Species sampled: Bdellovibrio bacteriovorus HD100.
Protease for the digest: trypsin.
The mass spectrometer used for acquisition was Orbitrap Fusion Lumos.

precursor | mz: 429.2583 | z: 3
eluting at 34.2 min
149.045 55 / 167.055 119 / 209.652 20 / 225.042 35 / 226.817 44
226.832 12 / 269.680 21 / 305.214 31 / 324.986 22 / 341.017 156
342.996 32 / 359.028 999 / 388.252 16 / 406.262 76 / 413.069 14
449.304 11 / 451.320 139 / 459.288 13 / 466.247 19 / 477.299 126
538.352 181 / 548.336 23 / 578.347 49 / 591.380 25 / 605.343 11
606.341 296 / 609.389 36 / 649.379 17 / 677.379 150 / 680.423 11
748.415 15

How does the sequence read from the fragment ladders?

The precursor sits at m/z 429.2583 with charge 3+, so the neutral mass is 1284.753 Da.

y series | from C-terminus | start H2O + H+ (19.018):
y1 451.320: +432.302 = K(+304.21)
y2 538.352: +87.032 = S
y3 609.389: +71.037 = A
y4 680.423: +71.034 = A
Spacing between the final y ion and MH+: 605.34 = residues left unassigned

b series, N-terminal end first, starting from the mass of a proton (1.007):
b1 406.262: +405.255 = T with the terminal +304.21
b2 477.299: +71.037 = A
b3 606.341: +129.042 = E
b4 677.379: +71.038 = A
b5 748.415: +71.036 = A
Remainder from the last b ion to MH+ minus water: 519.33 = perhaps K(+304.21) + S (order unknown)

Assigned peptide [+304.2071]-TAEAASK[+304.2071], theoretical mass 1284.753 Da.

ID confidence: secure, 99%
Fragment annotation: {"269.68": "y2++", "305.21": "tag ion", "406.26": "b1", "449.30": "a2", "451.32": "y1", "459.29": "b2-H2O", "477.30": "b2", "538.35": "y2", "578.35": "a3", "591.38": "y3-H2O", "606.34": "b3", "609.39": "y3", "649.38": "a4", "677.38": "b4", "680.42": "y4", "748.42": "b5"}